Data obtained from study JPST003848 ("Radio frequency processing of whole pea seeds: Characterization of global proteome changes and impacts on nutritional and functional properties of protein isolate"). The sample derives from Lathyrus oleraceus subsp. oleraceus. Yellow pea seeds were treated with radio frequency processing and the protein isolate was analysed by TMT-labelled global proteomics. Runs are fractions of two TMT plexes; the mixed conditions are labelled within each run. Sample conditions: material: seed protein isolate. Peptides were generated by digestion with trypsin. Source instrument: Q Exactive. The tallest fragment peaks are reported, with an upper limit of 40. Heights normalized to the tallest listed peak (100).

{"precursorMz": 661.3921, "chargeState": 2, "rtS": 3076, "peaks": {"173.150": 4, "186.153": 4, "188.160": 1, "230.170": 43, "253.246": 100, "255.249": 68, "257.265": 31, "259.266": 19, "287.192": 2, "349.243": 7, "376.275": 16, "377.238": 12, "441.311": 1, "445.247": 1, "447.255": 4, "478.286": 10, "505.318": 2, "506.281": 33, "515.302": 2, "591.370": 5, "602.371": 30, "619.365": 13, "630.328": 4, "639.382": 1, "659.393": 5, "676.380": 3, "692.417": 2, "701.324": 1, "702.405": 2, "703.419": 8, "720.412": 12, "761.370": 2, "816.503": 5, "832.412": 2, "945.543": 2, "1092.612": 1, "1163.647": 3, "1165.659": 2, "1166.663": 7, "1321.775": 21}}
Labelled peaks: 230.17 [intact tag], 506.28 [b2], 602.37 [y3], 1321.78 [p], 376.28 [y1], 619.37 [b3], 377.24 [b1], 720.41 [b4], 478.29 [a2], 703.42 [y4], 349.24 [a1], 591.37 [a3], 816.50 [y5], 505.32 [y2], 702.41 [b4-18], 945.54 [y6], 692.42 [a4]
Putative peptide: (tmt)-FEITPEK(tmt) - 0.50; (tmt)-FELTPEK(tmt) - 0.50
Mass alone cannot separate the I and L versions.
Neutral mass: 1320.770 Da